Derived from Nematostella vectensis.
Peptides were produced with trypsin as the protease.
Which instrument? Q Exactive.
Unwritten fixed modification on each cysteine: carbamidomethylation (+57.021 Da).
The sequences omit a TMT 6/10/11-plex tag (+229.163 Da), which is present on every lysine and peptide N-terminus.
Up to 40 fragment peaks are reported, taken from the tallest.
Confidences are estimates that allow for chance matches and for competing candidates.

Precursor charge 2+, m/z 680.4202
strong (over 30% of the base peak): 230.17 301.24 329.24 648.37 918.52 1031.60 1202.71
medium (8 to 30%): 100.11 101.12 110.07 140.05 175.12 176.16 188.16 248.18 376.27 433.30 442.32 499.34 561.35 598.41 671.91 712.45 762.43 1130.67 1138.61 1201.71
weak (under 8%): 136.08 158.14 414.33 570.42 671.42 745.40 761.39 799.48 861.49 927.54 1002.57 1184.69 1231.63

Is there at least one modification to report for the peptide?
No reportable modification.

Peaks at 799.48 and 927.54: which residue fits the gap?
Gap 128.06: glutamine (Q), residue mass 128.06.

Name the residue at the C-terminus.
That is lysine (K).

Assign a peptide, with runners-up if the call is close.
VIGVNSQGK
Estimated probability: 0.99

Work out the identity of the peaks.
230.17 = intact tag; 329.24 = b1; 1031.60 = y8; 301.24 = a1; 918.52 = y7; 433.30 = y2; 442.32 = b2; 499.34 = b3; 762.43 = y5; 671.91 = p-NH3++; 376.27 = y1; 598.41 = b4; 561.35 = y3; 712.45 = b5; 861.49 = y6; 927.54 = b7; 570.42 = a4; 799.48 = b6; 414.33 = a2; 671.42 = p-H2O++; 745.40 = y5-NH3

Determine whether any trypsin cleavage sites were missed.
No, none.

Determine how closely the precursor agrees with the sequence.
The error is -2.1 ppm, given a calculated m/z of 680.4216.

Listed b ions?
b1, b2, b3, b4, b5, b6 and b7.